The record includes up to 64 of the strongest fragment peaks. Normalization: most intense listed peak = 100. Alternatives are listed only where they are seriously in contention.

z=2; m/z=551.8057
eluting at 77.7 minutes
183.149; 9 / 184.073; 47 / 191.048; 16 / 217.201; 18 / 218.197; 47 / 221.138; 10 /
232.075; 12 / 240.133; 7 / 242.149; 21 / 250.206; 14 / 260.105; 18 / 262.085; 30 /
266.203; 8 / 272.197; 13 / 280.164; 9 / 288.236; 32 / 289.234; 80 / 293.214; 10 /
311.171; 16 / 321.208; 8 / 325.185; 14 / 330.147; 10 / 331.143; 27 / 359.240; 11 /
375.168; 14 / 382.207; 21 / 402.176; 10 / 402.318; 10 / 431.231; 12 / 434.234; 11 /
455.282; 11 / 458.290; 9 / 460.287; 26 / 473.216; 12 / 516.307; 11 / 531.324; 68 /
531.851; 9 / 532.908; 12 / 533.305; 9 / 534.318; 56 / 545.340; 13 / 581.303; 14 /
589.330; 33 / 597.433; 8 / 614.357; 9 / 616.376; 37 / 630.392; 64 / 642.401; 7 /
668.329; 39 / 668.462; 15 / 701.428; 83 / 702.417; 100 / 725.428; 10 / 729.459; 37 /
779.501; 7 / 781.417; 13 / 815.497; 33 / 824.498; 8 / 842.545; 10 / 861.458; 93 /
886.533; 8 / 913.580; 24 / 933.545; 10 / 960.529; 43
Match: [Carbamyl]-VVC[Carbamidomethyl]AVATALR
P(correct): 99%
Could also be: none
Mods: carbamylation on the N-terminus and carbamidomethylation on C3
Precursor mass error: +0.3 ppm
Share of listed intensity explained: 31%
Bond coverage: 7 of 9
Protein match: Catenin delta-2 (CTNND2, Q9UQB3)
Position in protein: 908-917
Measured neutral mass: 1101.597 Da
Stretches of unproven order: A8-R10
Fragment ions: 359.24 (y3), 460.29 (y4), 531.32 (y5), 630.39 (y6), 701.43 (y7), 861.46 (y8), 431.23 (y8^2+), 960.53 (y9), 242.15 (b2), 402.18 (b3), 473.22 (b4), 331.14 (VC[Carbamidomethyl]A internal)

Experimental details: The sample is from Homo sapiens. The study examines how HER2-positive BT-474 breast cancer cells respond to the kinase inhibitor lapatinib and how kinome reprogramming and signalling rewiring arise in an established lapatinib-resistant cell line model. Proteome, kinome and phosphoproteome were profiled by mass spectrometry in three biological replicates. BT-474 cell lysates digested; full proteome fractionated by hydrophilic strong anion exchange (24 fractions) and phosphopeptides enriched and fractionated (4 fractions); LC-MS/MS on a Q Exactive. The sample: strain: BT-474; material: cultured breast cancer cells; extract: full proteome, hydrophilic strong anion exchange fractionation; fraction: 1. Peptides were generated by digestion with trypsin. Dissociation method: HCD.